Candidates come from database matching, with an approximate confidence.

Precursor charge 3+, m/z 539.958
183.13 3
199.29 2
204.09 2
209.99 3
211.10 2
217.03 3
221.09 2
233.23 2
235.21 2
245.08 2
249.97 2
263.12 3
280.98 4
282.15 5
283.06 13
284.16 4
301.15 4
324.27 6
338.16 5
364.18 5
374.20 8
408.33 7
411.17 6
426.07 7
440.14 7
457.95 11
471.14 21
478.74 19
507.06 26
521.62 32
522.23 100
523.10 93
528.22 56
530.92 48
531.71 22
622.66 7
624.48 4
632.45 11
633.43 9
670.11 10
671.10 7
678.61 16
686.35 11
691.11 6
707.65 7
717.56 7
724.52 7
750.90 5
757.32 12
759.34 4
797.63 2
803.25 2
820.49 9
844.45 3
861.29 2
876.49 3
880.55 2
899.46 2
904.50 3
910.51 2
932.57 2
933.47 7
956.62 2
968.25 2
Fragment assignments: 263.12 b2+ | 364.18 b3+ | 374.20 y4+ | 457.95 b9-H2O++ | 471.14 y10++ | 521.62 b10-H2O++ | 528.22 y11++ | 530.92 b10++ | 678.61 y14++ | 686.35 y7+ | 757.32 y8+ or b7-NH3+ | 844.45 y9+ | 861.29 b8+
Rank 1: VYTAQNPSAQALGLGK
P(correct): 99%
Calculated mass: 1616.8522 Da
Backbone bonds with an ion: 9 of 15
Precursor neutral mass: 1616.852 Da

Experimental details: The digestion used trypsin. Measurements were performed with LTQ Orbitrap Velos as the instrument. Fragments were measured at unit resolution, so match them within 0.5 m/z.